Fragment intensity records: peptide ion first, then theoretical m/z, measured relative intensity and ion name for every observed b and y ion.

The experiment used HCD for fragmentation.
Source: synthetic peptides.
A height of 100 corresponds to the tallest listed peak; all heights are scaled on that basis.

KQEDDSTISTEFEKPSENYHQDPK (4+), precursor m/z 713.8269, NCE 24
147.11 (1) = y1; 244.17 (72) = y2;
645.96 (3) = y16(3+); 804.34 (6) = b7;
809.88 (4) = y13(2+); 870.38 (100) = b22(3+);
874.40 (3) = y14(2+); 917.42 (4) = b8;
924.92 (4) = y15(2+); 968.44 (8) = y16(2+)

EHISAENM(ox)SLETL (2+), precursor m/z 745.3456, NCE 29
132.10 (39) = y1; 233.15 (100) = y2;
267.11 (23) = b2; 380.19 (33) = b3;
464.70 (38) = b8(2+); 667.30 (26) = b6;
781.35 (23) = b7; 928.38 (22) = b8;
1015.41 (60) = b9; 1128.50 (36) = b10;
1257.54 (38) = b11

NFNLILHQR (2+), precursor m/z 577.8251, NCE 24
175.12 (14) = y1; 262.12 (69) = b2;
303.18 (29) = y2; 333.71 (1) = y5(2+);
376.16 (42) = b3; 390.25 (2) = y6(2+);
440.24 (55) = y3; 447.27 (50) = y7(2+);
489.25 (53) = b4; 520.80 (37) = y8(2+);
553.32 (100) = y4; 602.33 (20) = b5;
666.40 (84) = y5; 715.41 (8) = b6;
779.49 (39) = y6; 852.47 (12) = b7;
893.53 (73) = y7; 980.53 (5) = b8;
1040.60 (1) = y8

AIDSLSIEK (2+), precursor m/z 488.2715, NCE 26
147.11 (1) = y1; 185.13 (23) = b2;
276.16 (3) = y2; 300.16 (4) = b3;
387.19 (2) = b4; 389.24 (2) = y3;
452.75 (2) = y8(2+); 476.27 (7) = y4;
589.36 (4) = y5; 676.39 (14) = y6;
791.41 (100) = y7; 904.50 (2) = y8

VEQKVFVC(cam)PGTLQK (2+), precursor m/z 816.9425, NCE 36
147.11 (10) = y1; 229.12 (28) = b2;
275.17 (14) = y2; 357.18 (23) = b3;
388.26 (14) = y3; 485.27 (13) = b4;
489.30 (7) = y4; 584.34 (34) = b5;
638.86 (3) = y11(2+); 643.38 (100) = y6;
731.41 (9) = b6; 803.41 (42) = y7;
830.48 (5) = b7; 902.48 (16) = y8;
990.51 (6) = b8; 1049.54 (43) = y9;
1148.61 (24) = y10; 1276.71 (8) = y11

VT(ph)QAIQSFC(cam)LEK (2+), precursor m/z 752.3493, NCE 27
147.11 (10) = y1; 276.16 (10) = y2;
281.09 (5) = b2; 389.24 (9) = y3;
409.15 (4) = b3; 456.22 (2) = y7(2+);
480.19 (17) = b4; 512.76 (2) = y8(2+);
548.28 (1) = y9(2+); 549.27 (19) = y4;
593.27 (3) = b5; 612.31 (7) = y10(2+);
696.34 (20) = y5; 721.33 (2) = b6;
783.37 (63) = y6; 911.43 (100) = y7;
1024.51 (61) = y8; 1095.55 (52) = y9;
1223.61 (12) = y10

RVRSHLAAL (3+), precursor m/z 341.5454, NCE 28
132.10 (28) = y1; 203.14 (9) = y2;
250.16 (1) = b4(2+); 318.69 (57) = b5(2+);
375.23 (52) = b6(2+); 410.75 (100) = b7(2+);
446.27 (44) = b8(2+); 636.37 (2) = b5

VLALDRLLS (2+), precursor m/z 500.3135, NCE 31
106.05 (3) = y1; 213.16 (39) = b2;
219.13 (2) = y2; 284.20 (10) = b3;
334.71 (1) = b6(2+); 391.25 (1) = b7(2+);
488.32 (4) = y4; 603.35 (13) = y5;
668.41 (3) = b6; 716.43 (23) = y6;
781.49 (8) = b7; 787.47 (100) = y7;
894.58 (2) = b8; 900.55 (12) = y8

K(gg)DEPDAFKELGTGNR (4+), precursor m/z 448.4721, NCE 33
175.12 (22) = y1; 224.12 (9) = y4(2+);
289.16 (15) = y2; 292.64 (2) = b4(2+);
346.18 (94) = y3; 358.17 (59) = b2;
435.56 (29) = y12(3+); 437.74 (30) = y8(2+);
447.23 (45) = y4; 487.21 (92) = b3;
504.25 (100) = y5; 511.27 (19) = y9(2+);
546.79 (26) = y10(2+); 584.27 (2) = b4;
587.77 (10) = b9(2+); 604.31 (49) = y11(2+);
617.34 (60) = y6; 652.83 (34) = y12(2+);
699.29 (16) = b5; 746.38 (73) = y7;
770.33 (7) = b6; 874.47 (27) = y8;
917.40 (9) = b7; 1021.54 (7) = y9;
1092.58 (3) = y10

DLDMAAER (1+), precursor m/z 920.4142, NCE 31
175.12 (43) = y1; 229.12 (4) = b2;
304.16 (5) = y2; 344.15 (31) = b3;
375.20 (7) = y3; 446.24 (4) = y4;
475.19 (5) = b4; 546.22 (13) = b5;
577.28 (100) = y5; 617.26 (10) = b6;
692.30 (6) = y6; 805.39 (51) = y7

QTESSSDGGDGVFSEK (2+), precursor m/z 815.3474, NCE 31
147.11 (28) = y1; 230.11 (44) = b2;
276.16 (17) = y2; 359.16 (11) = b3;
363.19 (72) = y3; 446.19 (6) = b4;
510.26 (92) = y4; 549.24 (6) = y11(2+);
609.32 (8) = y5; 620.25 (3) = b6;
666.35 (64) = y6; 781.37 (14) = y7;
838.39 (31) = y8; 895.42 (100) = y9;
1010.44 (81) = y10; 1097.47 (89) = y11;
1184.51 (67) = y12; 1271.54 (72) = y13;
1400.58 (42) = y14; 1501.63 (6) = y15

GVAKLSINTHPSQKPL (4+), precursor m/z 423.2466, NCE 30
132.10 (6) = y1; 157.10 (19) = b2;
228.13 (3) = b3; 229.15 (100) = y2;
335.20 (19) = y6(2+); 356.23 (2) = b4;
357.25 (8) = y3; 403.73 (8) = y7(2+);
454.25 (3) = y8(2+); 469.31 (3) = b5;
488.28 (12) = y13(3+); 511.27 (20) = y9(2+);
511.96 (20) = y14(3+); 520.29 (1) = b15(3+);
556.35 (15) = b6; 567.82 (7) = y10(2+);
572.34 (6) = y5; 603.34 (3) = b12(2+);
611.33 (26) = y11(2+); 667.36 (3) = b13(2+);
667.88 (34) = y12(2+); 669.39 (34) = y6;
806.45 (3) = y7; 907.50 (3) = y8;
1021.54 (3) = y9

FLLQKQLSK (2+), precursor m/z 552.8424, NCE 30
147.11 (13) = y1; 234.14 (19) = y2;
261.16 (66) = b2; 347.23 (8) = y3;
366.22 (3) = y6(2+); 374.24 (8) = b3;
422.77 (54) = y7(2+); 475.29 (14) = y4;
479.31 (40) = y8(2+); 502.30 (5) = b4;
603.38 (32) = y5; 630.40 (1) = b5;
731.44 (40) = y6; 758.46 (6) = b6;
844.53 (100) = y7; 871.54 (10) = b7;
957.61 (7) = y8; 958.57 (6) = b8

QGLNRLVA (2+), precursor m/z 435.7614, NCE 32
186.09 (15) = b2; 189.12 (24) = y2;
285.16 (6) = b5(2+); 299.17 (6) = b3;
341.70 (9) = b6(2+); 391.24 (56) = b7(2+);
458.31 (26) = y4; 569.32 (15) = b5;
572.35 (100) = y5; 682.40 (15) = b6;
685.44 (76) = y6; 742.46 (94) = y7